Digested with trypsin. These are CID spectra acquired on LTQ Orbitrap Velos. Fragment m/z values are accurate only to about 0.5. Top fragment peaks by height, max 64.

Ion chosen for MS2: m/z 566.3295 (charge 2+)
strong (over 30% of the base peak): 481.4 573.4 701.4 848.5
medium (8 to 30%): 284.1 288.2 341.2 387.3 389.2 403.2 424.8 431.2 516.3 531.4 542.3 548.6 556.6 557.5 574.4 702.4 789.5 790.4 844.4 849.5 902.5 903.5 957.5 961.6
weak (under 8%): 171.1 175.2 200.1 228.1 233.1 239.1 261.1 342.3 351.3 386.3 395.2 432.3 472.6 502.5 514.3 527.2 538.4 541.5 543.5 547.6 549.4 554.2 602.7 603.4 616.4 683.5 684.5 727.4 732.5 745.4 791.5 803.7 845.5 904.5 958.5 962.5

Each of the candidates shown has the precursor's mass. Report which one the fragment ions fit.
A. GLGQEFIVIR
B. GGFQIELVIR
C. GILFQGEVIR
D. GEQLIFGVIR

Answer C: GILFQGEVIR.

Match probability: 0.99
Explained peaks: 175.2 [y1], 288.2 [y2], 387.3 [y3], 516.3 [y4], 573.4 [y5], 701.4 [y6], 351.3 [y6^2+], 848.5 [y7], 424.8 [y7^2+], 961.6 [y8], 481.4 [y8^2+], 171.1 [b2], 284.1 [b3], 431.2 [b4], 616.4 [b6], 745.4 [b7], 844.4 [b8], 957.5 [b9], 542.3 [b5-NH3], 727.4 [b7-H2O], 403.2 [a4], 531.4 [a5], 557.5 [precursor-H2O^2+], 432.3 [b4 isotope], 543.5 [b5-NH3 isotope], 574.4 [y5 isotope], 702.4 [y6 isotope], 845.5 [b8 isotope], 849.5 [y7 isotope], 958.5 [b9 isotope], 962.5 [y8 isotope]